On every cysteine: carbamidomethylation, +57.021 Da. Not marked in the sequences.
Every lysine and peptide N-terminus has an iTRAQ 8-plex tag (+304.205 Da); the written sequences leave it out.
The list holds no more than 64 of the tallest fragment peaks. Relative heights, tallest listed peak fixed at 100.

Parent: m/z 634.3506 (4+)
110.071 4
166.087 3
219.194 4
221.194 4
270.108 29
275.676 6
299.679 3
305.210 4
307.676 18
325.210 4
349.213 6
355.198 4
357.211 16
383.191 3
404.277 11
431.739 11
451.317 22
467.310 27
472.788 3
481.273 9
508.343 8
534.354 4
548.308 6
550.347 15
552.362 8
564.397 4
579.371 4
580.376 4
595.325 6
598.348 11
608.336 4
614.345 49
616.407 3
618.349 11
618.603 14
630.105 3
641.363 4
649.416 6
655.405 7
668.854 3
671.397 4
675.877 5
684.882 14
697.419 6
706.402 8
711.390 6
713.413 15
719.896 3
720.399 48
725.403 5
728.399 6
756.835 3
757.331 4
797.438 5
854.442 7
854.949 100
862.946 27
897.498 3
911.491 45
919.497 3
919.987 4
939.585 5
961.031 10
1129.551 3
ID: VVGVDRFGFSAPGDIVM(+31.99)K
Probability: 90%
Modified residues: dioxidation on M17
Chemical formula: C100[13C]14H184N28[15N]2O32S
Calculated mass: 2533.3824 Da
Error: -3.6 ppm
Explained intensity: 58%
Bonds covered: 9 of 17
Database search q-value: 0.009
Protein match: Transketolase (PTTT1_LOCUS46362, A0A8J9SVE5)
Position in protein: 645-662
Species: Phaeodactylum tricornutum
Neutral mass: 2533.373 Da
Fragment annotation:
110.071 4 ?
166.087 3 ?
219.194 4 ?
221.194 4 ?
270.108 29 internal PGD
275.676 6 ?
299.679 3 ?
305.210 4 cleaved tag
307.676 18 y2++
325.210 4 ?
349.213 6 ?
355.198 4 ?
357.211 16 y3++
383.191 3 internal PGDI
404.277 11 b1
431.739 11 ?
451.317 22 y1
467.310 27 ?
472.788 3 ?
481.273 9 ?
508.343 8 ?
534.354 4 ?
548.308 6 y7++
550.347 15 ?
552.362 8 ?
564.397 4 ?
579.371 4 ?
580.376 4 ?
595.325 6 ?
598.348 11 ?
608.336 4 ?
614.345 49 y2
616.407 3 ?
618.349 11 ?
618.603 14 ?
630.105 3 precursor-NH3++++
641.363 4 b9++
649.416 6 ?
655.405 7 ?
668.854 3 ?
671.397 4 ?
675.877 5 b10-H2O++
684.882 14 b10++
697.419 6 ?
706.402 8 ?
711.390 6 b11-H2O++
713.413 15 y3
719.896 3 ?
720.399 48 b11++
725.403 5 ?
728.399 6 ?
756.835 3 ?
757.331 4 ?
797.438 5 b13++
854.442 7 ?
854.949 100 b14++
862.946 27 ?
897.498 3 ?
911.491 45 b15++
919.497 3 ?
919.987 4 ?
939.585 5 ?
961.031 10 b16++
1129.551 3 ?

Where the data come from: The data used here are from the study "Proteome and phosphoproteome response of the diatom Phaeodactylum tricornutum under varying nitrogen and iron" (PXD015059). Species of origin: Phaeodactylum tricornutum. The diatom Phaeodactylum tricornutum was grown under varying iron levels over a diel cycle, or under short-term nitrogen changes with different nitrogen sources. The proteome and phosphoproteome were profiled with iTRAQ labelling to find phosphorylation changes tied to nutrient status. Experimental condition: material: cells. The digestion used trypsin. The spectra were recorded on LTQ Orbitrap Velos.